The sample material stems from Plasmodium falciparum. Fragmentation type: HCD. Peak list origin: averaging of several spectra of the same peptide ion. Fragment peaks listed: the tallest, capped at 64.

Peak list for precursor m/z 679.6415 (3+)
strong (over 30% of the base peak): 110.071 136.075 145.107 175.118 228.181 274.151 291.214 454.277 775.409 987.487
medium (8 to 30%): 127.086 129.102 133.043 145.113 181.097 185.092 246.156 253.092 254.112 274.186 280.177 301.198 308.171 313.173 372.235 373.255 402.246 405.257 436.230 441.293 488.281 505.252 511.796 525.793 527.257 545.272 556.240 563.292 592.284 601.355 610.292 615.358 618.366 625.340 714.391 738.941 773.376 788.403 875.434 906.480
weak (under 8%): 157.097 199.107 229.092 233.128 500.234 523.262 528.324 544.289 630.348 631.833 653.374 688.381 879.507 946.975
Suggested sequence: [iTRAQ4plex]-EPSSIDC[Carbamidomethyl]NDSYHDVVR (99%)
Modified residues: an iTRAQ 4-plex tag on the N-terminus and carbamidomethylation on C7
Molecular formula: C81[13C]3H129N24[15N]O32S
Backbone bonds with an ion: 11 of 15
Ions assigned: 175.12 y1, 274.19 y2, 373.26 y3, 488.28 y4, 625.34 y5, 313.17 y5^2+, 788.40 y6, 875.43 y7, 556.24 y14^3+, 274.15 b1, 545.27 b4, 773.38 b6, 527.26 b4-H2O, 246.16 a1, 500.23 int(PSSID), 110.07 imm H, 133.04 imm C(cam), 136.08 imm Y, 145.11 tag ion